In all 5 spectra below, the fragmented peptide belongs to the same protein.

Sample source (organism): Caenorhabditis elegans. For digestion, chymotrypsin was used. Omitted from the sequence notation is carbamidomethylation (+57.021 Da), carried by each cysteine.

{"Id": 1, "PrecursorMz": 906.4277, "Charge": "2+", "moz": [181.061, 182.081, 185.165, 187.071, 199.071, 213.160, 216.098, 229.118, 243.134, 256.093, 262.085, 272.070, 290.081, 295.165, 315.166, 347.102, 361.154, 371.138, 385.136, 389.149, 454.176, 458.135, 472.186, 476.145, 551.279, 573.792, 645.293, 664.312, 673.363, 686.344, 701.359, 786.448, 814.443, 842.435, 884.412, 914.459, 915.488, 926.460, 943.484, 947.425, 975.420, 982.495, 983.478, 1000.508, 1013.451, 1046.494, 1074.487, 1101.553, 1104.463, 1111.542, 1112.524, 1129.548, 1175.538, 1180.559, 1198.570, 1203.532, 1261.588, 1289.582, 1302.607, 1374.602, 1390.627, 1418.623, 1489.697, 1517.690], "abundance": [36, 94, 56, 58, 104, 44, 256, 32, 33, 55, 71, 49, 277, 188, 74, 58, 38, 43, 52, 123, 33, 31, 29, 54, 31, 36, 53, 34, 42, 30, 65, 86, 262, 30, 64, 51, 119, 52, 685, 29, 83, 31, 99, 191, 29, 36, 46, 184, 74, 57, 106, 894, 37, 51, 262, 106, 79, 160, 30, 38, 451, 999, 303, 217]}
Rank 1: TNVERTLEGECEVLY, very high
Peak assignments: y1+ (182.081); y2+ (295.165); b2+ (216.098); b3+ (315.166); b6+ (701.359); b7+ (814.443); b8+ (943.484); b9+ (1000.508); b10+ (1129.548); b11+ (1289.582); b11++ (645.293); b12+ (1418.623); b13+ (1517.690); b2-NH3+ (199.071); b8-NH3+ (926.460); b9-H2O+ (982.495); b9-NH3+ (983.478); b10-H2O+ (1111.542); b10-NH3+ (1112.524); a6+ (673.363); a7+ (786.448); a8+ (915.488); a10+ (1101.553); a11+ (1261.588); a12+ (1390.627); a13+ (1489.697); int VL-CO (185.165); int EG (187.071); int VL (213.160); int VE (229.118); int LE (243.134); int EC-CO (262.085); int EC-H2O (272.070); int EC (290.081); int GEC (347.102); int CEV-H2O (371.138); int CEV (389.149); int EGEC (476.145)

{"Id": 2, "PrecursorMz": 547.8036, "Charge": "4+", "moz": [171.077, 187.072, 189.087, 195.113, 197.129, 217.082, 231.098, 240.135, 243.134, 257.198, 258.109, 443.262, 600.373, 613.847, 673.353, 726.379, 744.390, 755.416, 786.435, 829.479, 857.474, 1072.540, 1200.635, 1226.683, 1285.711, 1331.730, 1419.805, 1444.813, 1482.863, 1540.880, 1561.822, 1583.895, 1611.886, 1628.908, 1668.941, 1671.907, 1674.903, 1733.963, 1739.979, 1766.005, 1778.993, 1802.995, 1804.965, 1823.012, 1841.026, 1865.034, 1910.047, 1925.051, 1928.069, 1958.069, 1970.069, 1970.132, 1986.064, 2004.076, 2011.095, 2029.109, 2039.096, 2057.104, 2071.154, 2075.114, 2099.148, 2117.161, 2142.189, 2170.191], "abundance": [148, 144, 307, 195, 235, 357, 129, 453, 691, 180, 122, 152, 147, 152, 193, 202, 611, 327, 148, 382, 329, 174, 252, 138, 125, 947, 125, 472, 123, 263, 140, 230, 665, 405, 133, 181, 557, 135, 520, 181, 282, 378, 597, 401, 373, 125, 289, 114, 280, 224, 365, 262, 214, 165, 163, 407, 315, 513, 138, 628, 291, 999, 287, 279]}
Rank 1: AGEKKTEIKQVRNEKTSEL, very high
Peak assignments: y11+ (1331.730); y12+ (1444.813); y14+ (1674.903); y15+ (1802.995); y18+ (2117.161); b3+ (258.109); b7+ (744.390); b8+ (857.474); b14+ (1611.886); b15+ (1739.979); b16+ (1841.026); b17+ (1928.069); b18+ (2057.104); y2-H2O+ (243.134); y18-H2O+ (2099.148); b7-H2O+ (726.379); b16-H2O+ (1823.012); b17-H2O+ (1910.047); b18-H2O+ (2039.096); a8+ (829.479); a14+ (1583.895); a18+ (2029.109); int TS-H2O (171.077); int GE (187.072); int TS (189.087); int SE (217.082); int TE (231.098); int KK (257.198); int GEKK (443.262)

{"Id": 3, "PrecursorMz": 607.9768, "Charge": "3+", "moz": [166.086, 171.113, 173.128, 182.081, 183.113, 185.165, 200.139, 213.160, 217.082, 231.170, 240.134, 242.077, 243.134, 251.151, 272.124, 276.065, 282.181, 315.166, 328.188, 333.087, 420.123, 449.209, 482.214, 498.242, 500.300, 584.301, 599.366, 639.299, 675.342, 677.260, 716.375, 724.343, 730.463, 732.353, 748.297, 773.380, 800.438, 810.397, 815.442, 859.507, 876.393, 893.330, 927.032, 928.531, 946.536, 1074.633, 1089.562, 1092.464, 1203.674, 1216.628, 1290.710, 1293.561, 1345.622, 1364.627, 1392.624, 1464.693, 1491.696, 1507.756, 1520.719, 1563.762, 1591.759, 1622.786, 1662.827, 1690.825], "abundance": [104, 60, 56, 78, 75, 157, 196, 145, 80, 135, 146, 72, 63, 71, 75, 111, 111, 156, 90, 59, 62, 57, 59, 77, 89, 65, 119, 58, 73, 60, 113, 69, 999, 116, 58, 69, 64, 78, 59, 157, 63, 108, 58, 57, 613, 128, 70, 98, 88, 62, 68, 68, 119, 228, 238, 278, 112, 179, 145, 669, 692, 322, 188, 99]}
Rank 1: AKDCGSEKSEPRFVVL, very high
Peak assignments: y2+ (231.170); y6+ (730.463); y7+ (859.507); y8+ (946.536); y9+ (1074.633); y10+ (1203.674); y11+ (1290.710); y13+ (1507.756); y14+ (1622.786); y15+++ (584.301); b2+ (200.139); b3+ (315.166); b7+ (748.297); b8+ (876.393); b9++ (482.214); b10+ (1092.464); b12+ (1345.622); b14+ (1591.759); b15+ (1690.825); y2-H2O+ (213.160); y8-H2O+ (928.531); b2-NH3+ (183.113); a14+ (1563.762); a15+ (1662.827); int SE (217.082); int DC (276.065); int DCG (333.087); int PRFV (500.300); int PRFVV (599.366)

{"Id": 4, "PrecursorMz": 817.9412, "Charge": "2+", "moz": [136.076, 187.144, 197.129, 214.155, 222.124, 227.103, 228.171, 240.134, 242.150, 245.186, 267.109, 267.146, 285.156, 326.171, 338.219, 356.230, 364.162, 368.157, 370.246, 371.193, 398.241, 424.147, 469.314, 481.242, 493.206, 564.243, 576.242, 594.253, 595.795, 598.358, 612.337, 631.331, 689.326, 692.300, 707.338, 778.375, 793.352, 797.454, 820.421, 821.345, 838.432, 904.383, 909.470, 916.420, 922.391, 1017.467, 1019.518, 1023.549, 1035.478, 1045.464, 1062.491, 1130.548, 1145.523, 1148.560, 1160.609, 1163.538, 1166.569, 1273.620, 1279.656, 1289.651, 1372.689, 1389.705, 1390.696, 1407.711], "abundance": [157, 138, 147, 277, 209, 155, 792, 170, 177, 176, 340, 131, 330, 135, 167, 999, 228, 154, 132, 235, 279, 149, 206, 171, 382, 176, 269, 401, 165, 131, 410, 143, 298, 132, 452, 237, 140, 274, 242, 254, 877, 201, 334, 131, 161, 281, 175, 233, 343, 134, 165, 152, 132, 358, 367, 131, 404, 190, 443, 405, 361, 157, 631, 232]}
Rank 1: VKQIEQAPEHETLL, very high
Peak assignments: y2+ (245.186); y5+ (612.337); y7+ (838.432); y8+ (909.470); y10+ (1166.569); y11+ (1279.656); y12+ (1407.711); b2+ (228.171); b3+ (356.230); b4+ (469.314); b5+ (598.358); b7+ (797.454); b9+ (1023.549); b10+ (1160.609); b11+ (1289.651); b12+ (1390.696); y7-H2O+ (820.421); y9-H2O+ (1019.518); y10-H2O+ (1148.560); y11-H2O++ (631.331); y12-H2O+ (1389.705); b3-H2O+ (338.219); b12-H2O+ (1372.689); int QI-CO (214.155); int PE (227.103); int QI (242.150); int EH (267.109); int PEH (364.162); int HET (368.157); int KQI (370.246); int QIE (371.193); int HETL (481.242); int PEHE (493.206); int PEHET (594.253); int PEHETL (707.338)

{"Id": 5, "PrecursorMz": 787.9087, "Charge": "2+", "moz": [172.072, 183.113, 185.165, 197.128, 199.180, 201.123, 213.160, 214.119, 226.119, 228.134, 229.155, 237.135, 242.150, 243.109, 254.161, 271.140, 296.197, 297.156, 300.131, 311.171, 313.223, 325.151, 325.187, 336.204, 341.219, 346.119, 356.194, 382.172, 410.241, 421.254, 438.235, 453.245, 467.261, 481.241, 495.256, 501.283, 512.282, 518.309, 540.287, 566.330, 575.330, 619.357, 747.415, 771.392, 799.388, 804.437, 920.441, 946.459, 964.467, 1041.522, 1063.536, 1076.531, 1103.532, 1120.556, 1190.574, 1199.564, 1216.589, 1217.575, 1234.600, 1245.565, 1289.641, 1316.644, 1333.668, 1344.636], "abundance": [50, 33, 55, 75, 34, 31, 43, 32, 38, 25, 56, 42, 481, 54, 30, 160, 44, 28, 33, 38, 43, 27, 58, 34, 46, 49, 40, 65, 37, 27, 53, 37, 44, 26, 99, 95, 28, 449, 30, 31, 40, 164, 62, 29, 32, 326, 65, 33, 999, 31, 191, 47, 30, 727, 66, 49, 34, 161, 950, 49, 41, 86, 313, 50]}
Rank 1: GAIVNGVCGQTPRVF, very high
Peak assignments: y3+ (421.254); y4+ (518.309); y5+ (619.357); y6+ (747.415); y7+ (804.437); y8+ (964.467); y9+ (1063.536); y10+ (1120.556); y11+ (1234.600); y12+ (1333.668); b3+ (242.150); b4+ (341.219); b6+ (512.282); y4-NH3+ (501.283); y8-H2O+ (946.459); y10-NH3+ (1103.532); y11-H2O+ (1216.589); y11-NH3+ (1217.575); y12-NH3+ (1316.644); b5-NH3+ (438.235); b6-NH3+ (495.256); a4+ (313.223); int NG (172.072); int IV-CO (185.165); int IV (213.160); int VN (214.119); int PR (254.161); int VNG (271.140); int CGQ (346.119)

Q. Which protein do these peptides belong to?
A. Vitellogenin-6 (vit-6, P18948).